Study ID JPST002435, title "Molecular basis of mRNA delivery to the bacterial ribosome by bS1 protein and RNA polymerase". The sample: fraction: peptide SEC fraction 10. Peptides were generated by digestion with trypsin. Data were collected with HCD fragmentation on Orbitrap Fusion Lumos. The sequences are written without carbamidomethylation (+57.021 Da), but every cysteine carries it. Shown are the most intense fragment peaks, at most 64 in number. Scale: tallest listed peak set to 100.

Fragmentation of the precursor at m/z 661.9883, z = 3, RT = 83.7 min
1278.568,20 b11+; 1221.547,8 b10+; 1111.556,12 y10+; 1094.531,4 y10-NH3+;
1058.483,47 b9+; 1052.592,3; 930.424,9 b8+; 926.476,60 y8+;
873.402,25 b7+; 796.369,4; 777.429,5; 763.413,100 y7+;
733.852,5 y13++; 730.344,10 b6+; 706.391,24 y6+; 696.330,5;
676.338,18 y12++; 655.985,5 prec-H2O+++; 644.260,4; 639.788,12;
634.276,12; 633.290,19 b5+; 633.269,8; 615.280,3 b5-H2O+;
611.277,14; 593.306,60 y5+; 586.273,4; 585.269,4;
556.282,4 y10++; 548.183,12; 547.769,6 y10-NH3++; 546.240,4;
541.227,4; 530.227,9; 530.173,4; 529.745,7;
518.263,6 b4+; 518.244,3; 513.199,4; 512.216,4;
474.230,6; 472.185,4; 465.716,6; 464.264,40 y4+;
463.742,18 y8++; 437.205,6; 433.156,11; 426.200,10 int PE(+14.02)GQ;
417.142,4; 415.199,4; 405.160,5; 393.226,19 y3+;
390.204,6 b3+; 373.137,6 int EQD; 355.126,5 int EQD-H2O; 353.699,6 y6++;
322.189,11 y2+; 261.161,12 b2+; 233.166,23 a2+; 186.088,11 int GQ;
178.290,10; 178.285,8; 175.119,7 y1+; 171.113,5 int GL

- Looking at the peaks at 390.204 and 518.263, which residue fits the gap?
  For a gap of 128.059, the match is glutamine (Q), with residue mass 128.059.

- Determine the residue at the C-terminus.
  The residue is arginine (R).

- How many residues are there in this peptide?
  Peptide length = 17 residues.

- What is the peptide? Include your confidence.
  FIEQDPE(+14.02)GQYGLEAAFR
Confidence: good, 90%

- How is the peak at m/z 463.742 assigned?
  The ion at m/z 463.742 is y8++, corresponding to the last 8 residues (YGLEAAFR), charge 2+.